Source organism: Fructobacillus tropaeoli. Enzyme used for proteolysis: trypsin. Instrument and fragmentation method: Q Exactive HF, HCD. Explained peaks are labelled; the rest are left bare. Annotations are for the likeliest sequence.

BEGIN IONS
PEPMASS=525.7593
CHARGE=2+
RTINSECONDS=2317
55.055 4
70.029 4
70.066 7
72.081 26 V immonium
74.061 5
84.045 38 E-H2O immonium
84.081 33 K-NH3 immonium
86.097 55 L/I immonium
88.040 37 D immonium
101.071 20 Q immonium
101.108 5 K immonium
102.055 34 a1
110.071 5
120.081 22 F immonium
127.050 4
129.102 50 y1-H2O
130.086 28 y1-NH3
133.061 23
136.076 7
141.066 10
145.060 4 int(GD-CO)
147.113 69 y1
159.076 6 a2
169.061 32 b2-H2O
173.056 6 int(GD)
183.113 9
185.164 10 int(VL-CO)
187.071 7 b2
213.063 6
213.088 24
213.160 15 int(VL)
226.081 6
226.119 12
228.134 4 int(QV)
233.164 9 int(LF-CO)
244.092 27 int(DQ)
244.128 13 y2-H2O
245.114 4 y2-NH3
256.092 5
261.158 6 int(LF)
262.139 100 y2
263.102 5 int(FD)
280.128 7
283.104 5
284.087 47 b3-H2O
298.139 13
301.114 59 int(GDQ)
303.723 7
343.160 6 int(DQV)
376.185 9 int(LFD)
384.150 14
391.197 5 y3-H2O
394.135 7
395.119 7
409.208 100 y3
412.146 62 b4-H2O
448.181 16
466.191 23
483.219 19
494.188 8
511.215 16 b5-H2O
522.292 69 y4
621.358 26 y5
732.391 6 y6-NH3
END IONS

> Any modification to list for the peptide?
No, nothing to report.

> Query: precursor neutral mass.
1049.504 Da. Working: subtract the proton mass 1.00728 from the m/z, then multiply by 2.

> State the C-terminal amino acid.
K (lysine).

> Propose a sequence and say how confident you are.
EGDQVLFDK (firm, 99%)